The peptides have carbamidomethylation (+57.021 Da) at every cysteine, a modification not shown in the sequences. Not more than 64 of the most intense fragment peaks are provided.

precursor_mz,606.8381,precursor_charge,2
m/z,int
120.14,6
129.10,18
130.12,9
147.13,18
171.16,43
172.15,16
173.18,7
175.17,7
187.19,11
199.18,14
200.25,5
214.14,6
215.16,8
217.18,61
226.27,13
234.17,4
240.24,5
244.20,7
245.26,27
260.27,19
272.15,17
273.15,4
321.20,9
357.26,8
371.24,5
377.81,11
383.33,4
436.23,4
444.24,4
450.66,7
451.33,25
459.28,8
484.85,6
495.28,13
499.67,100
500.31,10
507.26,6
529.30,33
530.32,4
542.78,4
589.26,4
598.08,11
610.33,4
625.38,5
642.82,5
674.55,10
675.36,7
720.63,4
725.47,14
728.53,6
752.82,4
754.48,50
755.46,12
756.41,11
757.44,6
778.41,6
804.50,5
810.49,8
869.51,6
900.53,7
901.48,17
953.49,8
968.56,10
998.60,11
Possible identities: {"MIVDPKPGDIK": "99%"}
Modifications: none
Molecular formula: C54H93N13O16S
Theoretical neutral mass: 1211.6584 Da
Precursor mass error: +2.7 ppm
Matched intensity: 39%
Cleavages seen: 6 of 10
Protein's organism: Salmonella phage
Peaks accounted for: 147.13 [y1]; 260.27 [y2]; 529.30 [y5]; 754.48 [y7]; 377.81 [y7^2]; 869.51 [y8]; 968.56 [y9]; 484.85 [y9^2]; 245.26 [b2]; 459.28 [b4]; 953.49 [b9]; 129.10 [y1-H2O]; 357.26 [y3-H2O]; 217.18 [a2]; 810.49 [a8]; 598.08 [precursor-H2O^2]; 530.32 [y5+i]; 755.46 [y7+i]

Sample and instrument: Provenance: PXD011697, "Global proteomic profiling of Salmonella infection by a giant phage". Sample: Salmonella phage SPN3US. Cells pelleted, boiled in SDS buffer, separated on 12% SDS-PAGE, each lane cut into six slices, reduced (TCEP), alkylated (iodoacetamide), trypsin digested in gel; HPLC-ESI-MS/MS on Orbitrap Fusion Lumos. The sample: material: cells; medium: M9CA medium with glucose. The protein sample was treated with trypsin for digestion. Note that the instrument was Orbitrap Fusion Lumos. Fragment tolerance: 0.5 m/z.